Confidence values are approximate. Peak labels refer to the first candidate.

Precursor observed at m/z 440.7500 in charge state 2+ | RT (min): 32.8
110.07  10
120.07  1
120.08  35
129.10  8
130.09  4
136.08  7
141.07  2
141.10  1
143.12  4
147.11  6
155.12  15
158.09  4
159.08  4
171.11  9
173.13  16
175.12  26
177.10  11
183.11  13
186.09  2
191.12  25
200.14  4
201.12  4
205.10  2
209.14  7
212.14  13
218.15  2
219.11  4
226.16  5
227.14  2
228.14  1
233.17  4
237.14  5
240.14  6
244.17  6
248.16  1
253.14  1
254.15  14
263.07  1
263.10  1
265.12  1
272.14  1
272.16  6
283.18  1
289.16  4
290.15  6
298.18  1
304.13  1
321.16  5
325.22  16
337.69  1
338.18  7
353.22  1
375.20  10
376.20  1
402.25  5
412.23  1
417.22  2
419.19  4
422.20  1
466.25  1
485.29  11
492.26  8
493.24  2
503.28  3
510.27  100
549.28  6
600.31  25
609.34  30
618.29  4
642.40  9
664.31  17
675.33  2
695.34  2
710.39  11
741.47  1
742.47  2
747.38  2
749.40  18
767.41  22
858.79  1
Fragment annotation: 175.12 [y1 +R], 338.18 [y2 +Y], 510.27 [y4 +AT], 609.34 [y5 +V], 710.39 [y6 +T], 767.41 [y7 +G], 171.11 [b2 +LG], 272.16 [b3 +T], 158.09 [y1-NH3], 321.16 [y2-NH3], 422.20 [y3-NH3], 492.26 [y4-H2O], 493.24 [y4-NH3], 749.40 [y7-H2O], 375.20 [y7-H2O 2+], 254.15 [b3-H2O], 353.22 [b4-H2O], 143.12 [a2], 244.17 [a3], 141.07 [int. GT-H2O], 159.08 [int. GT], 173.13 [int. TV-CO], 183.11 [int. TV-H2O], 201.12 [int. TV], 265.12 [int. TY], 136.08 [imm. Y]
Possible sequences: {"LGTVATYR": "99%"}
Mods: none
Error: +4.6 ppm
Protein: Zinc finger protein 106 (ZNF106, Q9H2Y7)
Position in protein: 288-295
Taxon: Homo sapiens

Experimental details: Sample organism: Homo sapiens. Digestion protease: trypsin. Peptide fragmentation: HCD.